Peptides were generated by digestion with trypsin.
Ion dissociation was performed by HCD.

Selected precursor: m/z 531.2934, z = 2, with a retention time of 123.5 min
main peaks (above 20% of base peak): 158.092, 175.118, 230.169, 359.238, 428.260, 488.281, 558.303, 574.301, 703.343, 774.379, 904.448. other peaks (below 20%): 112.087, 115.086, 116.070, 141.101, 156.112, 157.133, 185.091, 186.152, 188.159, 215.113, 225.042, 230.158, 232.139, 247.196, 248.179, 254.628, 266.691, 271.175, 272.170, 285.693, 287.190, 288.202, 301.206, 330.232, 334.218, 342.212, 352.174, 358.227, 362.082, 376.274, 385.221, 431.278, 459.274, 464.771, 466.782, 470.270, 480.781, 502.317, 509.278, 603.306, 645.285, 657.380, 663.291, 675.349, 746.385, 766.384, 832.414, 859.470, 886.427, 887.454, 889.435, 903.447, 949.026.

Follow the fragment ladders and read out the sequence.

With a charge of 2+, the precursor at m/z 531.2934 amounts to 1060.572 Da as a neutral molecule.

For the y series, read from the C-terminus and start from water plus a proton (19.018):
y1 175.118: +156.100 = R
y2 288.202: +113.084 = L/I
y3 359.238: +71.036 = A
y4 488.281: +129.043 = E
y5 603.306: +115.025 = D
Gap between the last y ion and the whole peptide (MH+): 458.27 = tentatively Q + T, after taking off the terminal +229.16, order unknown

The b series is read from the N-terminus and starts from a proton (1.007):
b1 287.190: +286.183 = G with the terminal +229.16
b2 358.227: +71.037 = A
b3 459.274: +101.047 = T
b4 574.301: +115.027 = D
b5 703.343: +129.042 = E
b6 774.379: +71.036 = A
The last b ion falls 269.19 short of MH+ minus water, which corresponds to tentatively L/I + R, order unknown

The spectrum is assigned to [+229.1629]-GATDEAIR, calculated mass 1060.572 Da. The steps do not tell L from I, so the letters chosen there are not shown by the ladders.

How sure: firm
Assignments:
- imm(R-17), 112.087
- y1-17, 158.092
- y1, 175.118
- whole tag, 230.169
- y2-17, 271.175
- b1, 287.190
- y2, 288.202
- a2, 330.232
- y3-17, 342.212
- b2, 358.227
- y3, 359.238
- a3, 431.278
- b3, 459.274
- y4-18, 470.270
- y4, 488.281
- b4, 574.301
- y5, 603.306
- a5, 675.349
- b5, 703.343
- a6, 746.385
- b6, 774.379